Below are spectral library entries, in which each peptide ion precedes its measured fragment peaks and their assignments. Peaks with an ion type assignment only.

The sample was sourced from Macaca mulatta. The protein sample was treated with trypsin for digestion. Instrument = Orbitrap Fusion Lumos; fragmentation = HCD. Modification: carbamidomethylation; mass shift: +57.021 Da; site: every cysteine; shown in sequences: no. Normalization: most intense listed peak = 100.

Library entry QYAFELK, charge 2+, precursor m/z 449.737
101.071|11 (a1)
102.055|6 (Imm-E)
120.081|60 (Imm-F)
129.102|64 (y1-H2O)
130.086|37 (y1-NH3)
136.076|46 (Imm-Y)
147.113|75 (y1)
191.118|22 (int. AF-CO)
219.113|28 (int. AF)
242.186|15 (y2-H2O)
260.197|91 (y2)
264.135|24 (a2)
274.119|25 (b2-H2O)
275.103|15 (b2-NH3)
277.119|21 (int. FE)
292.130|8 (b2)
345.157|23 (b3-H2O)
346.142|12 (b3-NH3)
348.156|37 (int. AFE)
371.230|45 (y3-H2O)
389.241|35 (y3)
440.733|65 (precursor-H2O^2)
492.226|26 (b4-H2O)
536.309|69 (y4)
607.346|100 (y5)
621.268|80 (b5-H2O)
734.350|11 (b6-H2O)
770.408|13 (y6)
P(correct): 99%

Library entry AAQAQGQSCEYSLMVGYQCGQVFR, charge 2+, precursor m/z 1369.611
175.118|7 (y1)
200.102|7 (int. AQ)
271.140|15 (b3)
322.188|11 (y2)
342.178|17 (b4)
385.184|6 (int. QAQG)
421.258|8 (y3)
470.236|9 (b5)
606.336|10 (y5)
638.291|4 (b7-NH3)
724.340|4 (b8-H2O)
766.368|20 (y6)
894.428|20 (y7)
1057.489|10 (y8)
1097.492|5 (y9-NH3)
1114.513|100 (y9)
1213.581|42 (y10)
1344.622|43 (y11)
1457.708|19 (y12)
1544.737|30 (y13)
1707.804|17 (y14)
1996.872|9 (y16)
P(correct): 99%

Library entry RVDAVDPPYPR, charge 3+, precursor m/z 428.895
175.118|10 (y1)
255.145|15 (y2-NH3)
266.647|12 (y4^2)
272.172|14 (y2)
315.174|34 (y5^2)
354.179|4 (b3-NH3)
371.204|31 (b3)
414.247|6 (a4)
435.237|10 (y3)
442.242|74 (b4)
507.262|6 (b9^2)
513.315|12 (a5)
532.289|100 (y4)
541.311|27 (b5)
612.320|5 (y5-NH3)
629.342|63 (y5)
639.312|5 (b6-NH3)
656.338|77 (b6)
P(correct): 99%

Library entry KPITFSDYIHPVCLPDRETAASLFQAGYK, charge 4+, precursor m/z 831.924
183.149|18 (int. PI-CO)
211.144|8 (int. PI)
226.155|9 (b2)
310.176|8 (y2)
321.229|8 (b3-H2O)
339.240|8 (b3)
367.198|13 (y3)
438.236|14 (y4)
601.816|12 (b10^2)
708.357|8 (y19^3)
708.693|11 (y19^3 iso1)
713.363|7 (y6)
754.047|9 (y20^3)
789.414|10 (b7)
827.423|15 (y15^2)
827.672|17 (precursor-NH3^4)
827.921|33 (b14-NH3^2)
952.477|13 (b8)
963.974|12 (y17^2)
964.475|20 (y17^2 iso1)
996.154|15 (y26^3)
996.486|31 (y26^3 iso1)
1033.853|9 (y27^3)
1047.550|7 (b9-H2O)
1062.034|69 (y19^2)
1062.535|100 (y19^2 iso1)
1065.562|32 (b9)
1066.202|13 (y28^3)
1130.563|17 (y20^2)
1202.622|14 (b10)
P(correct): 99%